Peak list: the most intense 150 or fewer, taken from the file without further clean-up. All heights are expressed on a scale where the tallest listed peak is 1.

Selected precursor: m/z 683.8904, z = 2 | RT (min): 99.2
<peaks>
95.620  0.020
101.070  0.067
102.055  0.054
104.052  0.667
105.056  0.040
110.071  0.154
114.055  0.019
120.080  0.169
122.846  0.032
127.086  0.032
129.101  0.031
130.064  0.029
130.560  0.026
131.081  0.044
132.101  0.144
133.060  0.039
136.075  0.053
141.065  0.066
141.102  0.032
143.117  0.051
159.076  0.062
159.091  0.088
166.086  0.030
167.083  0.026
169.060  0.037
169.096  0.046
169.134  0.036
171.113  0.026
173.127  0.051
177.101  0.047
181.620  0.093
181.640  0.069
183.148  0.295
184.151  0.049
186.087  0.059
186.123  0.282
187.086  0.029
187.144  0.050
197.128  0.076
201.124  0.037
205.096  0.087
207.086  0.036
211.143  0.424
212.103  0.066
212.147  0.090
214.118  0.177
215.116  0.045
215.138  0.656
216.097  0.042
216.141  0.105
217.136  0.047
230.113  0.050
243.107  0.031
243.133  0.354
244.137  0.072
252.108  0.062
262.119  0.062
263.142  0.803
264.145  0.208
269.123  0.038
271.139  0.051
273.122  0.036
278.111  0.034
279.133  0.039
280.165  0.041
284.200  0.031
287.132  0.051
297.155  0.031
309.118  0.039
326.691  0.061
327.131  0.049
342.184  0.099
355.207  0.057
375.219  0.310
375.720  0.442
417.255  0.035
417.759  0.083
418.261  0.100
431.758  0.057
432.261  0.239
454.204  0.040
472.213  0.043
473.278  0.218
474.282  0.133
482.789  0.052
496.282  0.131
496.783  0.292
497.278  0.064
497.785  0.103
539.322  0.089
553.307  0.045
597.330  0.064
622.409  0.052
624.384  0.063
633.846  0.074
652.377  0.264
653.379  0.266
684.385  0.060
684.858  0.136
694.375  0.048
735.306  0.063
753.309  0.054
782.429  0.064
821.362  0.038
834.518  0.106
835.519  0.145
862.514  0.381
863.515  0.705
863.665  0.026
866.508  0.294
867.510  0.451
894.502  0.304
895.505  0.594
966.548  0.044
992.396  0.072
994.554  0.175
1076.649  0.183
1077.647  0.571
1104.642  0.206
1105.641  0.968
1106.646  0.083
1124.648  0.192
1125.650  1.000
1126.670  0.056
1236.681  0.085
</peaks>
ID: LEPTRPSIPIML
ID confidence: 99%
Modified residues: none | Elemental formula: C62H107N15O17S | Theoretical neutral mass: 1365.7690 Da | Share of listed intensity explained: 30% | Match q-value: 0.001 | Cleavage: one end was not made by the enzyme | Order not fixed by the main ion series: L1-E2, P3-R5, P6-I8
Ions assigned: 102.055 is immonium E, 104.052 is immonium M, 105.056 is immonium M iso1, 132.101 is y1, 215.138 is a2, 216.141 is a2 iso1, 243.133 is b2, 244.137 is b2 iso1, 263.142 is y2, 264.145 is y2 iso1, 342.184 is int PIM, 355.207 is int PTR, 473.278 is y4, 474.282 is y4 iso1, 496.282 is b9^2+, 597.330 is b5, 652.377 is int PTRPSI, 866.508 is a8, 894.502 is b8, 1076.649 is a10, 1104.642 is b10, 1124.648 is y10

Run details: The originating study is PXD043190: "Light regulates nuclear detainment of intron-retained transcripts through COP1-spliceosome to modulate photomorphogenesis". The sample was prepared from Arabidopsis thaliana. Sample conditions: genotype: DCS2 overexpression (YFP tag); treatment: immunoprecipitation bait DCS2 (YFP tag). Proteolysis was carried out with trypsin. Peptides were fragmented with HCD and the spectra were recorded on Orbitrap Fusion.